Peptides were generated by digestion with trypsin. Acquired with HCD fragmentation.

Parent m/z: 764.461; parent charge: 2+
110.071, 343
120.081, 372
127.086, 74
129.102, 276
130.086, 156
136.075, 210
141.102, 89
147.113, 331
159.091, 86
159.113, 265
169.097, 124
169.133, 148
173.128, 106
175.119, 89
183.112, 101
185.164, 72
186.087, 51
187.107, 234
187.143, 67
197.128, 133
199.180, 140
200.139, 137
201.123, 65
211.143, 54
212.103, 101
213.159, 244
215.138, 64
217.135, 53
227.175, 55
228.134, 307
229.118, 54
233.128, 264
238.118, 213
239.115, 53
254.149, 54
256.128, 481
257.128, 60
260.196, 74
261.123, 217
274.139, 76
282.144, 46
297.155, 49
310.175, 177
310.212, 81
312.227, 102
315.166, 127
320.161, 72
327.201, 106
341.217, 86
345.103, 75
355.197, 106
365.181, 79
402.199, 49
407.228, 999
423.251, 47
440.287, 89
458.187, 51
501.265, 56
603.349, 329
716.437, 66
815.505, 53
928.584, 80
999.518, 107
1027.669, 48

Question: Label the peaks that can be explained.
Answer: 147.113 [y1] | 310.175 [y2] | 407.228 [y3] | 603.349 [y5] | 716.437 [y6] | 815.505 [y7] | 928.584 [y8] | 187.107 [b2] | 274.139 [b3] | 501.265 [b5] | 129.102 [y1-H2O] | 130.086 [y1-NH3] | 169.097 [b2-H2O] | 256.128 [b3-H2O] | 355.197 [b4-H2O] | 159.113 [a2] | 169.133 [int. PV-CO] | 185.164 [int. VI-CO] | 197.128 [int. PV] | 200.139 [int. VQ-CO] | 211.143 [int. IP] | 213.159 [int. VI] | 228.134 [int. VQ] | 233.128 [int. PY-CO] | 261.123 [int. PY] | 297.155 [int. SVQ-H2O] | 310.212 [int. VIP] | 312.227 [int. VIV] | 315.166 [int. SVQ] | 327.201 [int. VQV] | 341.217 [int. QVI] | 402.199 [int. SSVQ] | 440.287 [int. VQVI] | 136.075 [imm. Y]

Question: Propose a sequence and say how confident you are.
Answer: VSSVQVIVIPVPYK, 0.99